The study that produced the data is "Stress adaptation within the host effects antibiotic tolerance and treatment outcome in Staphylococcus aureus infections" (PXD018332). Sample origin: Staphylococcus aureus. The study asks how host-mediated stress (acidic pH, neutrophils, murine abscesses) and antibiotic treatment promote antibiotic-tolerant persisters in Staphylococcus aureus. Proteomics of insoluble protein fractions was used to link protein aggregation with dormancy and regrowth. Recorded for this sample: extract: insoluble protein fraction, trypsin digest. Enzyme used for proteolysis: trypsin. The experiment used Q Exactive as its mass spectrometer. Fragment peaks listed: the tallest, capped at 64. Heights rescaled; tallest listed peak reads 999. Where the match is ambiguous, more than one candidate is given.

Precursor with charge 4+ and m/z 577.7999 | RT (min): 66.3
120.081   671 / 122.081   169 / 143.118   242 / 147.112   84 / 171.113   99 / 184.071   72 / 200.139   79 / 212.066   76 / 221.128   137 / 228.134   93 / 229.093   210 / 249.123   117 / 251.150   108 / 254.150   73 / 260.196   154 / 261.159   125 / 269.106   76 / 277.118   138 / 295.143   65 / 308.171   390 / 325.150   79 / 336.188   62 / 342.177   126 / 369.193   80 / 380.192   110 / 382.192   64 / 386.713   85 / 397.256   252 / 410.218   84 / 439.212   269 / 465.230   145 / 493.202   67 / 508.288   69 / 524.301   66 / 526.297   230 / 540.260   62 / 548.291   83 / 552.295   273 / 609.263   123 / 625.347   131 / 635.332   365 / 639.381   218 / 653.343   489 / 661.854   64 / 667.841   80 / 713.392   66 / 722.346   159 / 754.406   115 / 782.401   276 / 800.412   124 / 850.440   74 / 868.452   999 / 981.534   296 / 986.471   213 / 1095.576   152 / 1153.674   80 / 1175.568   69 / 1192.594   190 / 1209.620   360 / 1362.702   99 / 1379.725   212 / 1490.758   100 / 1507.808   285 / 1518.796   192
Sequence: GLHMLTFEGINNINDIEHLK (99%)
Modified residues: none | Chemical formula: C102H162N28O31S | Calculated mass: 2307.1682 Da | Precursor mass error: +1.0 ppm | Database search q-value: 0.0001 | Taxon: Staphylococcus aureus | Neutral mass: 2307.170 Da
Peak identities:
120.081   671 = immonium F / 122.081   169 = n/a / 143.118   242 = a2 / 147.112   84 = y1 / 171.113   99 = b2 / 184.071   72 = n/a / 200.139   79 = int(IN-CO) / 212.066   76 = n/a / 221.128   137 = int(TF-CO) / 228.134   93 = int(IN) / 229.093   210 = int(NN) / 249.123   117 = int(TF) / 251.150   108 = int(LH) / 254.150   73 = n/a / 260.196   154 = y2 / 261.159   125 = n/a / 269.106   76 = int(HM) / 277.118   138 = int(FE) / 295.143   65 = n/a / 308.171   390 = b3 / 325.150   79 = n/a / 336.188   62 = n/a / 342.177   126 = int(INN) / 369.193   80 = y6-NH3++ / 380.192   110 = int(IEH) / 382.192   64 = int(LHM) / 386.713   85 = n/a / 397.256   252 = y3 / 410.218   84 = n/a / 439.212   269 = b4 / 465.230   145 = b8++ / 493.202   67 = n/a / 508.288   69 = y4-H2O / 524.301   66 = a5 / 526.297   230 = y4 / 540.260   62 = n/a / 548.291   83 = y9++ / 552.295   273 = b5 / 609.263   123 = n/a / 625.347   131 = a6 / 635.332   365 = b6-H2O / 639.381   218 = y5 / 653.343   489 = b6 / 661.854   64 = y11++ / 667.841   80 = n/a / 713.392   66 = n/a / 722.346   159 = n/a / 754.406   115 = y6 / 782.401   276 = b7-H2O / 800.412   124 = b7 / 850.440   74 = y7-H2O / 868.452   999 = y7 / 981.534   296 = y8 / 986.471   213 = b9 / 1095.576   152 = y9 / 1153.674   80 = n/a / 1175.568   69 = n/a / 1192.594   190 = y10-NH3 / 1209.620   360 = y10 / 1362.702   99 = y12-NH3 / 1379.725   212 = y12 / 1490.758   100 = y13-H2O / 1507.808   285 = n/a / 1518.796   192 = n/a